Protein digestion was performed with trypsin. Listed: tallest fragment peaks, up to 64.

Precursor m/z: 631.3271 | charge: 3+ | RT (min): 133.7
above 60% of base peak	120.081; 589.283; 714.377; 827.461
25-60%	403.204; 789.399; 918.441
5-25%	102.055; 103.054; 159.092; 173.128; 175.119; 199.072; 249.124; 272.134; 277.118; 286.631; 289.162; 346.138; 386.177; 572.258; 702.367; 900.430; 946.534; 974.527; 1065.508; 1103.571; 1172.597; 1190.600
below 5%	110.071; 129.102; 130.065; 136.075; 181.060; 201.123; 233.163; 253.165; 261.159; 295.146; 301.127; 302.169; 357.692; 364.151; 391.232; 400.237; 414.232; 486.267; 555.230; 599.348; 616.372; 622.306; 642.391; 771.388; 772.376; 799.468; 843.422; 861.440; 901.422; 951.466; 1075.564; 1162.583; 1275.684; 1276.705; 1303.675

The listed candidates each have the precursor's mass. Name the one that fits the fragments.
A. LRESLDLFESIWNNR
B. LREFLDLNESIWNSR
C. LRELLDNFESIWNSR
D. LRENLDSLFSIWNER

A (LRESLDLFESIWNNR). b and y ions matched: 18 for A, 1 for B, 1 for C and 2 for D.

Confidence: 99%
Identified fragments:
- imm(E), 102.06
- imm(F), 120.08
- imm(W), 159.09
- internal SL-CO, 173.13
- y1, 175.12
- internal SL, 201.12
- internal LF-CO, 233.16
- internal FE-CO, 249.12
- b2-NH3, 253.17
- internal LF, 261.16
- y2-NH3, 272.13
- internal FE, 277.12
- y4-NH3++, 286.63
- y2, 289.16
- y4++, 295.15
- internal WN, 301.13
- internal FES-H2O, 346.14
- b6++, 357.69
- internal FES, 364.15
- y3-NH3, 386.18
- y3, 403.20
- b7++, 414.23
- b4, 486.27
- y4-NH3, 572.26
- y4, 589.28
- b5, 599.35
- y5, 702.37
- b6, 714.38
- y6-H2O, 771.39
- y6-NH3, 772.38
- y6, 789.40
- a7, 799.47
- b7, 827.46
- y7-H2O, 900.43
- y7-NH3, 901.42
- y7, 918.44
- a8, 946.53
- b8, 974.53
- y8, 1065.51
- b9, 1103.57
- b10-H2O, 1172.60
- b10, 1190.60